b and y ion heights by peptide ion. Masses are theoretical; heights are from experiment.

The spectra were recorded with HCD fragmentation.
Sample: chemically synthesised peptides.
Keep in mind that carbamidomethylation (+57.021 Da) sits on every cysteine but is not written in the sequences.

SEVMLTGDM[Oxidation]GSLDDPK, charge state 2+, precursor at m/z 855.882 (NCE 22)
{217.082, 18.9} b2+
{244.166, 56.6} y2+
{316.150, 43.4} b3+
{359.193, 15.1} y3+
{447.191, 41.5} b4+
{474.219, 11.3} y4+
{560.275, 47.2} b5+
{576.248, 3.8} y11++
{587.304, 5.7} y5+
{632.790, 9.4} y12++
{661.323, 37.7} b6+
{698.310, 34.0} y13++
{718.344, 1.9} b7+
{731.357, 15.1} y7+
{747.844, 34.0} y14++
{833.371, 5.7} b8+
{878.392, 11.3} y8+
{980.406, 7.6} b9+
{993.419, 17.0} y9+
{1050.441, 98.1} y10+
{1124.460, 3.8} b11+
{1151.489, 100.0} y11+
{1237.544, 3.8} b12+
{1264.573, 43.4} y12+
{1352.571, 7.6} b13+
{1395.613, 15.1} y13+
{1467.598, 18.9} b14+

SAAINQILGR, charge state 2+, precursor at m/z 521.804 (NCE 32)
{159.076, 43.0} b2+
{175.119, 45.0} y1+
{230.114, 49.0} b3+
{232.140, 18.0} y2+
{345.224, 18.0} y3+
{458.309, 9.0} y4+
{586.367, 18.0} y5+
{700.410, 100.0} y6+
{813.494, 30.0} y7+
{884.531, 31.0} y8+

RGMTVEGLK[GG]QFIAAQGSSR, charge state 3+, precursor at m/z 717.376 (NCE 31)
{175.119, 8.0} y1+
{262.151, 3.0} y2+
{349.183, 3.0} y3+
{406.204, 17.0} y4+
{446.218, 4.0} b4+
{534.263, 16.0} y5+
{543.790, 10.0} b9++
{545.286, 16.0} b5+
{605.300, 41.0} y6+
{607.819, 10.0} b10++
{653.847, 11.0} y11++
{674.329, 26.0} b6+
{676.337, 100.0} y7+
{681.353, 14.0} b11++
{731.350, 18.0} b7+
{737.895, 10.0} b12++
{738.900, 3.0} y13++
{773.414, 6.0} b13++
{789.421, 56.0} y8+
{844.435, 59.0} b8+
{936.490, 52.0} y9+
{1064.548, 33.0} y10+
{1086.572, 13.0} b9+
{1214.631, 3.0} b10+
{1306.686, 3.0} y11+

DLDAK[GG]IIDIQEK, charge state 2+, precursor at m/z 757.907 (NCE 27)
{147.113, 9.0} y1+
{229.118, 17.0} b2+
{276.155, 12.0} y2+
{344.145, 40.0} b3+
{404.214, 25.0} y3+
{415.182, 18.0} b4+
{517.298, 26.0} y4+
{550.819, 21.0} y8++
{586.338, 35.0} y9++
{632.325, 56.0} y5+
{643.851, 41.0} y10++
{657.320, 34.0} b5+
{700.393, 13.0} y11++
{745.409, 75.0} y6+
{770.404, 30.0} b6+
{858.493, 100.0} y7+
{883.488, 19.0} b7+
{998.515, 12.0} b8+
{1100.631, 40.0} y8+
{1111.599, 10.0} b9+
{1171.668, 15.0} y9+
{1239.658, 5.0} b10+
{1286.695, 16.0} y10+
{1368.701, 5.0} b11+

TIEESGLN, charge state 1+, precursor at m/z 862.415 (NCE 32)
{133.061, 40.0} y1+
{215.139, 100.0} b2+
{246.145, 26.0} y2+
{303.166, 8.0} y3+
{344.182, 65.0} b3+
{390.198, 43.0} y4+
{473.224, 40.0} b4+
{519.241, 9.0} y5+
{560.256, 7.0} b5+
{617.278, 35.0} b6+
{648.284, 9.0} y6+
{730.362, 10.0} b7+

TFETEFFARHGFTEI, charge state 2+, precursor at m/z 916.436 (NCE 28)
{249.123, 56.0} b2+
{378.166, 27.0} b3+
{479.214, 14.0} b4+
{662.309, 37.0} b11++
{703.341, 22.0} y6+
{727.857, 35.0} y12++
{735.844, 48.0} b12++
{786.367, 21.0} b13++
{792.378, 31.0} y13++
{850.889, 100.0} b14++
{859.442, 33.0} y7+
{930.479, 38.0} y8+
{1077.548, 44.0} y9+
{1224.616, 41.0} y10+
{1266.590, 13.0} b10+
{1353.659, 18.0} y11+
{1454.706, 20.0} y12+

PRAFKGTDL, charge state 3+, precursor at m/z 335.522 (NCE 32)
{132.102, 100.0} y1+
{247.129, 15.0} y2+
{254.161, 80.0} b2+
{300.684, 9.0} b5++
{325.198, 29.0} b3+
{329.195, 30.0} b6++
{379.719, 17.0} b7++
{437.233, 25.0} b8++
{472.267, 98.0} b4+
{600.362, 60.0} b5+
{657.383, 16.0} b6+

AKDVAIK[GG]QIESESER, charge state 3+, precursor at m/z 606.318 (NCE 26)
{175.119, 4.0} y1+
{200.139, 18.0} b2+
{243.140, 4.0} b5++
{304.162, 2.0} y2+
{315.166, 10.0} b3+
{368.659, 2.0} y6++
{391.194, 11.0} y3+
{414.235, 16.0} b4+
{420.751, 6.0} b7++
{425.201, 3.0} y7++
{484.780, 18.0} b8++
{485.272, 23.0} b5+
{489.230, 4.0} y8++
{520.236, 11.0} y4+
{541.322, 19.0} b9++
{598.356, 58.0} b6+
{607.268, 63.0} y5+
{610.299, 63.0} y9++
{649.359, 2.0} b11++
{666.841, 22.0} y10++
{702.360, 26.0} y11++
{713.880, 1.0} b12++
{736.311, 100.0} y6+
{751.894, 11.0} y12++
{809.408, 39.0} y13++
{840.494, 11.0} b7+
{849.395, 41.0} y7+
{873.455, 1.0} y14++
{968.552, 11.0} b8+
{977.453, 23.0} y8+
{1081.636, 2.0} b9+
{1219.591, 5.0} y9+

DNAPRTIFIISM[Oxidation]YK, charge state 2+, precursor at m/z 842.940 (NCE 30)
{147.113, 50.0} y1+
{230.077, 16.7} b2+
{310.176, 75.0} y2+
{457.212, 25.0} y3+
{458.238, 8.3} b8++
{514.780, 25.0} b9++
{544.244, 50.0} y4+
{571.322, 8.3} b10++
{614.838, 8.3} b11++
{657.328, 16.7} y5+
{692.886, 8.3} y11++
{768.400, 16.7} b7+
{785.427, 100.0} y13++
{915.468, 41.7} b8+
{1028.552, 58.3} b9+
{1141.636, 58.3} b10+
{1228.668, 16.7} b11+
{1375.704, 8.3} b12+

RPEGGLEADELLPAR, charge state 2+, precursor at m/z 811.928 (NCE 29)
{175.119, 46.0} y1+
{254.161, 35.0} b2+
{343.209, 32.0} y3+
{383.204, 33.0} b3+
{440.225, 3.0} b4+
{456.293, 8.0} y4+
{463.222, 7.0} b9++
{527.744, 12.0} b10++
{569.377, 42.0} y5+
{584.286, 7.0} b11++
{610.331, 4.0} b6+
{640.828, 3.0} b12++
{698.420, 100.0} y6+
{733.878, 9.0} y14++
{739.373, 18.0} b7+
{884.484, 24.0} y8+
{925.437, 92.0} b9+
{1013.526, 4.0} y9+
{1054.480, 36.0} b10+
{1167.564, 22.0} b11+
{1183.632, 4.0} y11+
{1240.653, 31.0} y12+
{1280.648, 47.0} b12+
{1369.696, 23.0} y13+
{1448.738, 17.0} b14+
{1466.749, 33.0} y14+